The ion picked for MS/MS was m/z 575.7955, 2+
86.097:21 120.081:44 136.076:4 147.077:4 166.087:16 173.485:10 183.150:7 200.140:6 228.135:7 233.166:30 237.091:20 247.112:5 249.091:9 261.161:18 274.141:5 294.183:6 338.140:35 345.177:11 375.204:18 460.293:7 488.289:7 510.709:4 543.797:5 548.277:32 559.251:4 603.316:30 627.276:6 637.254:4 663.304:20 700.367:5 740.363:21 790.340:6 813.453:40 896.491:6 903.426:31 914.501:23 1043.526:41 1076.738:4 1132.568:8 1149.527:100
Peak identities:
  120.081 imm(F)
  1043.526 b9-H2O
  813.453 b7
  338.140 y3
  548.277 y5
  233.166 a2
  603.316 b5
  914.501 b8
  86.097 imm(L/I)
  663.304 y6
  237.091 y2
  261.161 b2
  375.204 b3
  249.091 internal TM(ox)
  460.293 a4
  488.289 b4
  228.135 internal LN
  200.140 internal LN-CO
  896.491 b8-H2O
  274.141 y3-CH4SO
  543.797 prec-CH4SO^2
  700.367 b6
Shortlist:
1. FLNIDPITM(ox)A	99%
Modifications: oxidation on M9
Calculated mass: 1149.5740 Da
Share of listed intensity explained: 63%
Backbone bonds with an ion: 7 of 9
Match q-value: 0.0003
Taxon: Homo sapiens
Observed mass: 1149.576 Da
Order taken from the database: F1-L2, M9-A10

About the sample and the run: Biological source: Homo sapiens. Conditions of this sample: run type: fraction series; strain: SK-N-MC expressing HLA-A*02:01; material: cells; health: Ewing sarcoma; treatment: untreated; extract: HLA class I peptides (bb7.2 immunoprecipitation); fraction: 5. No protease digestion was performed before the peptides were measured. Recorded on Orbitrap Fusion.